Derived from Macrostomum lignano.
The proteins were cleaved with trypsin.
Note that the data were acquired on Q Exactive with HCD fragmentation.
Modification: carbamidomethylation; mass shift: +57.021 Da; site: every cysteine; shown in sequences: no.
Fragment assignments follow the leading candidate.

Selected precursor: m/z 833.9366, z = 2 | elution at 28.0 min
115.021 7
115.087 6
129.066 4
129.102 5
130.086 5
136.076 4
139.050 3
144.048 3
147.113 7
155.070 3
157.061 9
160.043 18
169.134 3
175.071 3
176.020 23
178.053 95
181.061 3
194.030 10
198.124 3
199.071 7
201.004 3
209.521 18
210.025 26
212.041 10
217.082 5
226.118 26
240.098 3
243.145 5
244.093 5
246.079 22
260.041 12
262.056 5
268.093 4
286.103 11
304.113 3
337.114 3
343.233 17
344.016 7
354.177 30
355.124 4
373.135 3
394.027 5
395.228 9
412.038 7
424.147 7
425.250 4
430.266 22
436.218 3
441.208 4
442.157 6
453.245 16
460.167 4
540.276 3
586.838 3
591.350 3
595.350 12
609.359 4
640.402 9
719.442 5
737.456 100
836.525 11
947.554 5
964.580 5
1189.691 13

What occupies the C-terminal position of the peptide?
Lysine, K.

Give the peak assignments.
y1-H2O 129.102; y1-NH3 130.086; y1 147.113; b2-H2O 199.071; b2 217.082; b3-H2O 286.103; b3 304.113; y3 343.233; PQQ internal 354.177; b4-H2O 373.135; PPIS internal 395.228; y4 430.266; SPQQ internal 441.208; PQQV internal 453.245; b5-H2O 460.167; y11-NH3 2+ 586.838; PPISPV internal 591.350; y11 2+ 595.350; y6 640.402; y7-H2O 719.442; y7 737.456; y8 836.525; y9-NH3 947.554; y9 964.580; y11 1189.691

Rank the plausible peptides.
ESSSSPQQVPPISPVK
Match confidence: 0.99

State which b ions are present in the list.
b2 and b3.

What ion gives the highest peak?
m/z: 737.456 | Ion: y7 | Description: the last 7 residues (PPISPVK), charge 1+

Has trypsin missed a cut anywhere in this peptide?
None were missed.

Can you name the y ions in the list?
y1, y3, y4, y6, y7, y8, y9 and y11.